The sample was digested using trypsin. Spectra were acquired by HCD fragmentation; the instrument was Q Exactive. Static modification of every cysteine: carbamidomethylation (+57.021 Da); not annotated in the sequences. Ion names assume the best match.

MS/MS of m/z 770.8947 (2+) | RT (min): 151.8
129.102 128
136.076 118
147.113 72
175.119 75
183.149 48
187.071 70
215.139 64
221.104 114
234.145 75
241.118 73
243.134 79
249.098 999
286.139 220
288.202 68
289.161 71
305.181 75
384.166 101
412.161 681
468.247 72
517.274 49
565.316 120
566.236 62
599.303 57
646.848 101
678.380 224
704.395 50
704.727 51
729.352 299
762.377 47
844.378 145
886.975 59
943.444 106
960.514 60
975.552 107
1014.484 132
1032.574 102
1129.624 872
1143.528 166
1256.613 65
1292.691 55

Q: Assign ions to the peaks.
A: 147.113 is y1 +K | 234.145 is y2 +S | 305.181 is y3 +A | 468.247 is y4 +Y | 678.380 is y6 +PI | 975.552 is y9 +PSL | 1032.574 is y10 +G | 1129.624 is y11 +P | 565.316 is y11(2+) | 1292.691 is y12 +Y | 646.848 is y12(2+) | 249.098 is b2 +(pyro)-QH | 412.161 is b3 +Y | 566.236 is b5 +PG | 129.102 is y1-H2O | 221.104 is a2 | 384.166 is a3 | 762.377 is prec-NH3(2+) | 136.076 is imm Y

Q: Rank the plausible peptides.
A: (pyro)-QHYPGPSLPIYASK
Assignment confidence: high, 99%
Competing matches: n/a